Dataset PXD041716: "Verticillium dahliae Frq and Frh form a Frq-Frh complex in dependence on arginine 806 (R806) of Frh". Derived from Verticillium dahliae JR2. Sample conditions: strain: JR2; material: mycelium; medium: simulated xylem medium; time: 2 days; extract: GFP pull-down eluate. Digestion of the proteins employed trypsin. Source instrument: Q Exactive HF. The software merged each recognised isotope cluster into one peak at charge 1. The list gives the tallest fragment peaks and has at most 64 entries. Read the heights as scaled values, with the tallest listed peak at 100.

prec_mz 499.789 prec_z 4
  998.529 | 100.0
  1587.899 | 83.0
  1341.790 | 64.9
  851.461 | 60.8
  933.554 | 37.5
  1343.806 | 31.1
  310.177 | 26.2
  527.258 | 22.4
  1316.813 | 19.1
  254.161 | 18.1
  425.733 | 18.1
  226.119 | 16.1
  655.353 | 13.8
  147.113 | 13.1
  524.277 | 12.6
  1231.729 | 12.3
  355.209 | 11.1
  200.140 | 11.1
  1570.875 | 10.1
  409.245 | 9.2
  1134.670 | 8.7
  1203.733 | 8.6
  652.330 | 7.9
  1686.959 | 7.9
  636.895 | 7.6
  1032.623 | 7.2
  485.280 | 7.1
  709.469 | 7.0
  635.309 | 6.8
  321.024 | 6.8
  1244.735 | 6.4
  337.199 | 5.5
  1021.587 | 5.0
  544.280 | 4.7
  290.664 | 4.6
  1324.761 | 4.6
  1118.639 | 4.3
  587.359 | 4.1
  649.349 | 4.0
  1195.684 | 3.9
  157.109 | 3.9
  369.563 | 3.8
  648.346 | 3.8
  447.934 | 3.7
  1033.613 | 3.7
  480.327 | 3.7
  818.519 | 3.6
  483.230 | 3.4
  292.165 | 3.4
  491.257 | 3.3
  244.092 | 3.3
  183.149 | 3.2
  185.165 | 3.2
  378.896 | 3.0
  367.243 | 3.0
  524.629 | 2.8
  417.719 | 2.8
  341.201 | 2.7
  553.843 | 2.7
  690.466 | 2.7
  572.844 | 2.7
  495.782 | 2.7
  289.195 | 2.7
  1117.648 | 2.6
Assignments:
- y1+ +K, 147.113
- y2+ +Y, 310.177
- y3+ +V, 409.245
- y4+ +D, 524.277
- y5+ +Q, 652.330
- y10+, 1244.735
- y11+ +P, 1341.790
- y11+++, 447.934
- b2+ +RP, 254.161
- b3+ +T, 355.209
- b4+ +D(cam), 527.258
- b5+ +K, 655.353
- b8+ +PLR, 1021.587
- b8+++, 341.201
- b9+ +L, 1134.670
- b9+++, 378.896
- b10+ +P, 1231.729
- b13+ +LQD, 1587.899
- b14+ +V, 1686.959
- y2-H2O+, 292.165
- y5-NH3+, 635.309
- y11-NH3+, 1324.761
- b3-H2O+, 337.199
- b9-NH3+, 1117.648
- b13-NH3+, 1570.875
- a10+, 1203.733
- internal-QD, 244.092
- internal-PLR, 367.243
- internal-PLRL, 480.327
- internal-PLRLPL, 690.466
Suggested sequence: RPTD(cam)KPLRLPLQDVYK
How sure: fair, 80%
Could also be: (cam)-RPTDKPLRLPLQDVYK, speculative, 10%; none of these, speculative, 10%